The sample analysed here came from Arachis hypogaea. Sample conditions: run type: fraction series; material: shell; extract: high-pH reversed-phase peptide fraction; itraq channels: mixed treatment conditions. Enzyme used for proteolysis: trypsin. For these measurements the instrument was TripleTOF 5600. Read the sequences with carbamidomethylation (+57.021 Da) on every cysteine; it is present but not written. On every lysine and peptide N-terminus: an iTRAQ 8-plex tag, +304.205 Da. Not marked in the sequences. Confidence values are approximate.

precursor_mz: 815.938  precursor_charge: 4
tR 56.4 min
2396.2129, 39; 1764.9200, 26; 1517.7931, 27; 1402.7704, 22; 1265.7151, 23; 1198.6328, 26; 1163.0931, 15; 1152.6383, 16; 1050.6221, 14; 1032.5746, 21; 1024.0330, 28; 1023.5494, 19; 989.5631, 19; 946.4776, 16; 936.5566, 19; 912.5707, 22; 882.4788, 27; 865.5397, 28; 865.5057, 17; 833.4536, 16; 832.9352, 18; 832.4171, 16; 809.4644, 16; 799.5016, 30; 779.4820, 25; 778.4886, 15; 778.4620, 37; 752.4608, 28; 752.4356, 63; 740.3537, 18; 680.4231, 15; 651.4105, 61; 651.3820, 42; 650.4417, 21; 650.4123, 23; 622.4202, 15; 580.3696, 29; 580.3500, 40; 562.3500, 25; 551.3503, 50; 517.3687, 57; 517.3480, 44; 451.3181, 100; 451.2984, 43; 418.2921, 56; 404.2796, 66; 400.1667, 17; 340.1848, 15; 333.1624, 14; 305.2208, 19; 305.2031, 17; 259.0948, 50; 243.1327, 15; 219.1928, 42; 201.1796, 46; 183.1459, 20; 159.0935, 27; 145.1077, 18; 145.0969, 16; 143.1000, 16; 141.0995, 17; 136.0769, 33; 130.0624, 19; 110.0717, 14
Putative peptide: VFVQPNYLHN[Deamidated]FVQATFNALTAEK (95%)
PTMs: deamidation on N10 | Calculated monoisotopic mass: 3259.7491 Da | Share of listed intensity explained: 46% | Backbone bonds with an ion: 18 of 22 | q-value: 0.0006 | Measured neutral mass: 3259.723 Da | Order taken from the database: P5-N6, Q13-F16
Matched peaks:
2396.2129, 39 <b18>; 1764.9200, 26 <none>; 1517.7931, 27 <b10>; 1402.7704, 22 <b9>; 1265.7151, 23 <b8>; 1198.6328, 26 <b18++>; 1163.0931, 15 <b17++>; 1152.6383, 16 <b7>; 1050.6221, 14 <y7>; 1032.5746, 21 <none>; 1024.0330, 28 <b15-NH3++>; 1023.5494, 19 <b15-H2O++>; 989.5631, 19 <b6>; 946.4776, 16 <none>; 936.5566, 19 <y6>; 912.5707, 22 <none>; 882.4788, 27 <b12++>; 865.5397, 28 <y5>; 865.5057, 17 <none>; 833.4536, 16 <none>; 832.9352, 18 <b11++>; 832.4171, 16 <none>; 809.4644, 16 <none>; 799.5016, 30 <none>; 779.4820, 25 <none>; 778.4886, 15 <b4>; 778.4620, 37 <none>; 752.4608, 28 <none>; 752.4356, 63 <y4>; 740.3537, 18 <none>; 680.4231, 15 <none>; 651.4105, 61 <y3>; 651.3820, 42 <none>; 650.4417, 21 <none>; 650.4123, 23 <b3>; 622.4202, 15 <a3>; 580.3696, 29 <y2>; 580.3500, 40 <none>; 562.3500, 25 <y2-H2O>; 551.3503, 50 <b2>; 517.3687, 57 <none>; 517.3480, 44 <none>; 451.3181, 100 <y1>; 451.2984, 43 <none>; 418.2921, 56 <none>; 404.2796, 66 <b1>; 400.1667, 17 <none>; 340.1848, 15 <none>; 333.1624, 14 <none>; 305.2208, 19 <none>; 305.2031, 17 <none>; 259.0948, 50 <none>; 243.1327, 15 <none>; 219.1928, 42 <none>; 201.1796, 46 <none>; 183.1459, 20 <none>; 159.0935, 27 <none>; 145.1077, 18 <none>; 145.0969, 16 <none>; 143.1000, 16 <none>; 141.0995, 17 <none>; 136.0769, 33 <imm(Y)>; 130.0624, 19 <none>; 110.0717, 14 <imm(H)>